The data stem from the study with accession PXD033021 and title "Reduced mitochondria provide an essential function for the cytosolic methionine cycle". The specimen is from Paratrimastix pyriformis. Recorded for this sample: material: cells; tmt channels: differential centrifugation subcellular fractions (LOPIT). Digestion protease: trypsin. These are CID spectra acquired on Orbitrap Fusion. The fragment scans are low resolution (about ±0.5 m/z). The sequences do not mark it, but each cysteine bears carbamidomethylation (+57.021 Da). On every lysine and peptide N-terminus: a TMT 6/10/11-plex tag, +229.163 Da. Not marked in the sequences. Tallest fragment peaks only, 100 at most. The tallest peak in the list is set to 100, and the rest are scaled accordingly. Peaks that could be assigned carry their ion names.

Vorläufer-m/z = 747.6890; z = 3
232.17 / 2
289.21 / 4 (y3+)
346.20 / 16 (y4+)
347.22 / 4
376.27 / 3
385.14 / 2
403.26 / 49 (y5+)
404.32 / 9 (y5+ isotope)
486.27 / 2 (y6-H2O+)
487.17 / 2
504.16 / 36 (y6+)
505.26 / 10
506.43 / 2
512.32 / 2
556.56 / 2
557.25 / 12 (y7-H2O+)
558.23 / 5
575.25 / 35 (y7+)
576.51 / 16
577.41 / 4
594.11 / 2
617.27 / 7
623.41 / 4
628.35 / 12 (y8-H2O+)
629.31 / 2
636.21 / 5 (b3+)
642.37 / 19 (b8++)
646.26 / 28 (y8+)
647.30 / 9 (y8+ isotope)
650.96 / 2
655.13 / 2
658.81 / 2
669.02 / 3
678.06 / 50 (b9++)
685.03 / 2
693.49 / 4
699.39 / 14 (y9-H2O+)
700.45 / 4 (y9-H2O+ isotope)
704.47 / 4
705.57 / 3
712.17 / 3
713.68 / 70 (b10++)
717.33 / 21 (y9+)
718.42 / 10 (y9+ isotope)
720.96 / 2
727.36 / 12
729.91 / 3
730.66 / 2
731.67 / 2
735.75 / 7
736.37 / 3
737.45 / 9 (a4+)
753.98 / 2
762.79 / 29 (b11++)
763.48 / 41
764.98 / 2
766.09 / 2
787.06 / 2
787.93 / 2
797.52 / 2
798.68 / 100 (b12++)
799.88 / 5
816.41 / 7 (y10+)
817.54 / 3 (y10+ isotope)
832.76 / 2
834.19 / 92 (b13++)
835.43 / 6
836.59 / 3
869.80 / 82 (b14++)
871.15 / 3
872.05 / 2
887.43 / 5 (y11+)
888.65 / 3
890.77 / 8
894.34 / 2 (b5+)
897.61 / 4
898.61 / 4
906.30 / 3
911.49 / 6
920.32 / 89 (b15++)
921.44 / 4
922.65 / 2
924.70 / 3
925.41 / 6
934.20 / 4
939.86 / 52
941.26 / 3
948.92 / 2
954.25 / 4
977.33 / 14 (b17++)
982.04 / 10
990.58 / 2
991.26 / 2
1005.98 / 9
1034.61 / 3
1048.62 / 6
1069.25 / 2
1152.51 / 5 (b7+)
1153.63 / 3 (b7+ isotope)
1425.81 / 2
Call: FQMEEEEMAAVAAATGGGGR (0.99)
Formula: C90[13C]4H150N25[15N]O33S2 | Theoretical neutral mass: 2240.0405 Da | Mass error: +2.1 ppm | Explained intensity: 71% | Cleavages seen: 13 of 19 | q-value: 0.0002 | From protein: COP9 signalosome complex subunit 7b (PAPYR_3874, A0ABQ8ULT3) | Position in protein: 220-239 | Protein's organism: Paratrimastix pyriformis | Measured neutral mass: 2240.045 Da | Order not fixed by the main ion series: F1-M3, G18-R20